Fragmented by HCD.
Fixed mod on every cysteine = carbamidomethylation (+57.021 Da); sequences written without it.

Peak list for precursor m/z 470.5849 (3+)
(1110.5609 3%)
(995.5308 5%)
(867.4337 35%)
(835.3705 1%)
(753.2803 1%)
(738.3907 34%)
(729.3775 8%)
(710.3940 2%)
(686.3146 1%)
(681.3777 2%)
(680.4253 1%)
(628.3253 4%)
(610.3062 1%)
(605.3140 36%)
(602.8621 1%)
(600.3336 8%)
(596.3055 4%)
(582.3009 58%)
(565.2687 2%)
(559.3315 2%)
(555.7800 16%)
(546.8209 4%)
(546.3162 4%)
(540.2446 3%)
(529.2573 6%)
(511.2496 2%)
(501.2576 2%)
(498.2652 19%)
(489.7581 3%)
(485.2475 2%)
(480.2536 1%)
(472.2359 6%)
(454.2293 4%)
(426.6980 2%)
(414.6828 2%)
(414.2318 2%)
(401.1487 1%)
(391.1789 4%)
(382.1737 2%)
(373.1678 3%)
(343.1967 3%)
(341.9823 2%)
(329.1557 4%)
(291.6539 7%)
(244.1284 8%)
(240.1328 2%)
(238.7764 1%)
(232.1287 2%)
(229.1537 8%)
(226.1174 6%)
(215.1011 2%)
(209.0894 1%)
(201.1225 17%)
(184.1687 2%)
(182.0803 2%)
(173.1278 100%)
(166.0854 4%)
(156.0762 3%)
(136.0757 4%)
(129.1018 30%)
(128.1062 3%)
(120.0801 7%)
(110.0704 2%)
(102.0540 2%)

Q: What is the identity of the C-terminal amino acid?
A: That is tyrosine (Y).

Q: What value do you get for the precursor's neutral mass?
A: The calculation (m/z − 1.00728) × 3 returns 1408.733 Da.

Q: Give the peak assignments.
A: {"y1": 182.0803, "y3": 485.2475, "y4": 582.3009, "y4^2": 291.6539, "y5": 681.3777, "y6": 738.3907, "y7": 867.4337, "y8": 995.5308, "y8^2": 498.2652, "y9": 1110.5609, "y9^2": 555.7800, "y10^2": 605.3140, "b2": 201.1225, "b7": 729.3775, "y4-NH3": 565.2687, "y8-NH3^2": 489.7581, "y10-H2O^2": 596.3055, "a2": 173.1278, "internal-VD": 215.1011, "internal-DK": 244.1284, "internal-VDK": 343.1967, "internal-DKE": 373.1678, "internal-KEGV": 414.2318, "internal-VDKE": 472.2359, "E immonium": 102.0540, "F immonium": 120.0801, "Y immonium": 136.0757}

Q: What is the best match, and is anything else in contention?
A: SIVDKEGVPRFY (secure, 99%)